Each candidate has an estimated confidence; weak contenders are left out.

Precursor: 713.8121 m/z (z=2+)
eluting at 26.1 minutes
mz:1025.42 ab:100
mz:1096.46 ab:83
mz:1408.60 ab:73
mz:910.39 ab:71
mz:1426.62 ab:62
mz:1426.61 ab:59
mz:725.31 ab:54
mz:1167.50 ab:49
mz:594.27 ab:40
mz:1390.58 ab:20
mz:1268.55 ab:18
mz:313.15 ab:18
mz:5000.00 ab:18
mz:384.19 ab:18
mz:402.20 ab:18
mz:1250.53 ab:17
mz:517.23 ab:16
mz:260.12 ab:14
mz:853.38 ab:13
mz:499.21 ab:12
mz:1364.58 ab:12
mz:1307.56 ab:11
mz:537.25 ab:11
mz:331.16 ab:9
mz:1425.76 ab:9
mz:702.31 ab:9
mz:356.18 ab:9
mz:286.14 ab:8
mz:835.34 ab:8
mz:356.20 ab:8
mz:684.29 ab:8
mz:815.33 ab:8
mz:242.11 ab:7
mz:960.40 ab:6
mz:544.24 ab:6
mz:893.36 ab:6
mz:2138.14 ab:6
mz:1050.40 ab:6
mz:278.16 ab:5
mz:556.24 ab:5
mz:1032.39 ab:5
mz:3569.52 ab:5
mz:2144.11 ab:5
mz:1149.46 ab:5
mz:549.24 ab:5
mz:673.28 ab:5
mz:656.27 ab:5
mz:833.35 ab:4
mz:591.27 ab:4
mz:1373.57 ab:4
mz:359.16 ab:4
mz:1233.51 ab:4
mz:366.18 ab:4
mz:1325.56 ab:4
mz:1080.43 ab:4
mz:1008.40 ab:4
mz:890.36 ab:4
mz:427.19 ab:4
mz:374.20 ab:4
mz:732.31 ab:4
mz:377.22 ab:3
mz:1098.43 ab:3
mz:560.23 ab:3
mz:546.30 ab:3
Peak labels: [(1025.42, "y9+"), (1096.46, "y10+"), (910.39, "y8+"), (1426.61, "precursor+"), (725.31, "y6+"), (1167.50, "y11+"), (594.27, "y5+"), (1268.55, "y12+"), (313.15, "b4-H2O+"), (384.19, "b5-H2O+"), (402.20, "b5+"), (1250.53, "y12-H2O+"), (517.23, "b6+"), (260.12, "b3+"), (853.38, "y7+"), (499.21, "b6-H2O+"), (1307.56, "y13-H2O+"), (537.25, "y4+"), (331.16, "b4+"), (702.31, "b8+"), (684.29, "b8-H2O+"), (815.33, "b9-H2O+"), (242.11, "b3-H2O+"), (893.36, "y8-NH3+"), (1050.40, "b11+"), (278.16, "y2+"), (556.24, "b7-H2O+"), (1032.39, "b11-H2O+"), (1149.46, "b12+"), (833.35, "b9+"), (359.16, "internal TAAD"), (1325.56, "y13+"), (1008.40, "y9-NH3+"), (890.36, "b10+"), (427.19, "y7++"), (374.20, "a5+"), (377.22, "y3+")]
Possible sequences: {"TGTAADGQMGC(+57.02)VMK": 0.99}
Molecular formula: C55H95N17O21S3; Precursor error: +3.2 ppm; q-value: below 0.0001; Order taken from the database: M13-K14

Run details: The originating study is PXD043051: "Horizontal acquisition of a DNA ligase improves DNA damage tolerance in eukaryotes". Biological source: Adineta vaga. Conditions of this sample: material: whole animal soluble protein extract. Proteins were cut into peptides with trypsin. The instrument in this experiment was timsTOF Pro.